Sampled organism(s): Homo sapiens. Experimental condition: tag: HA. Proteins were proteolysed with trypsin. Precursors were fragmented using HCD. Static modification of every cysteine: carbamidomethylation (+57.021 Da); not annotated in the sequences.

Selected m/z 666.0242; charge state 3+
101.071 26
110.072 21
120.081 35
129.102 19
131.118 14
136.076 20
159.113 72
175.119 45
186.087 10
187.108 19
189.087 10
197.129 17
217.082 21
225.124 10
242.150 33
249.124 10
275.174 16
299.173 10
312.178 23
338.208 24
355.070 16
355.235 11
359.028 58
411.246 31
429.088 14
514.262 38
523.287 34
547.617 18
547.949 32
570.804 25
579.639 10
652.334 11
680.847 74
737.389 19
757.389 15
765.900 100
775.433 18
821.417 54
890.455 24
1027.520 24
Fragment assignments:
y1 175.119
y2 312.178
y3 411.246
y6 775.433
y7 890.455
y8 1027.520
y8++ 514.262
y9++ 570.804
y10++ 652.334
y11++ 680.847
y12++ 737.389
y13++ 765.900
b2 225.124
b3 338.208
b5 523.287
y13-NH3++ 757.389
y14-NH3++ 821.417
a2 197.129
internal QG 186.087
internal LQ 242.150
internal LQG 299.173
internal ILQ 355.235
immonium Q 101.071
immonium H 110.072
immonium Y 136.076
Putative peptide: [Gln->pyro-Glu]-QILQGLGYLHDNHIVHR - 0.99
Modified residues: cyclisation to pyroglutamate on the N-terminus | Molecular formula: C90H138N28O24 | Theoretical neutral mass: 1995.0439 Da | Mass error: +3.4 ppm | Explained intensity: 66% | Backbone bonds with an ion: 13 of 16 | Protein's organism: Homo sapiens